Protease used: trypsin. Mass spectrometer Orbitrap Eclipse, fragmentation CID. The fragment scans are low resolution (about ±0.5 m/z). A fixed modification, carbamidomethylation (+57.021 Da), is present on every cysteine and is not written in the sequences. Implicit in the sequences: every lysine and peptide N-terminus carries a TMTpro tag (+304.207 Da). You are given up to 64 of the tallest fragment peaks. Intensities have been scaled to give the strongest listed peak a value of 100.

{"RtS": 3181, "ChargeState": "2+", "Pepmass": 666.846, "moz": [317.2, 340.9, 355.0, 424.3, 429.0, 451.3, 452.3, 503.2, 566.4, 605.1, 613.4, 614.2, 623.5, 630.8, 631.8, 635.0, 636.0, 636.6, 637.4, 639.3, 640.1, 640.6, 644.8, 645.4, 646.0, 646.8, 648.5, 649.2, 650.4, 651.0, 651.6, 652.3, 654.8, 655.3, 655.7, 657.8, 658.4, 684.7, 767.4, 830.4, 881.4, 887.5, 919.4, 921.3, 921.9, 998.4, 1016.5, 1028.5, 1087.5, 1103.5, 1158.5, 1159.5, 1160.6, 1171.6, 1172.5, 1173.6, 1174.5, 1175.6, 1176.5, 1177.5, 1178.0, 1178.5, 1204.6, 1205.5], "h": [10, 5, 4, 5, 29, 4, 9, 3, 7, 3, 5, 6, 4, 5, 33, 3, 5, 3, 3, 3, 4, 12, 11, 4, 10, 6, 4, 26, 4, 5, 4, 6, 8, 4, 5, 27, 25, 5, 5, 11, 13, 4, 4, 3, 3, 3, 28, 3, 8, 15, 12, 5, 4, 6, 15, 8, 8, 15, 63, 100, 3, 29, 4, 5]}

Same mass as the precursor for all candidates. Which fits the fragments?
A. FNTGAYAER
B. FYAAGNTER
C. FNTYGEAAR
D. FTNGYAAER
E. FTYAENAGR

Option C.

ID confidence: very high, 99%
Peak assignments: 317.2 (y3), 424.3 (a1), 452.3 (b1), 503.2 (y5), 566.4 (b2), 639.3 (a3), 649.2 (y6-NH3 or b3-H2O), 657.8 (precursor-H2O^2), 767.4 (y7), 830.4 (b4), 881.4 (y8), 887.5 (b5), 998.4 (b6-H2O), 1016.5 (b6), 1087.5 (b7), 1158.5 (b8), 1159.5 (b8 isotope)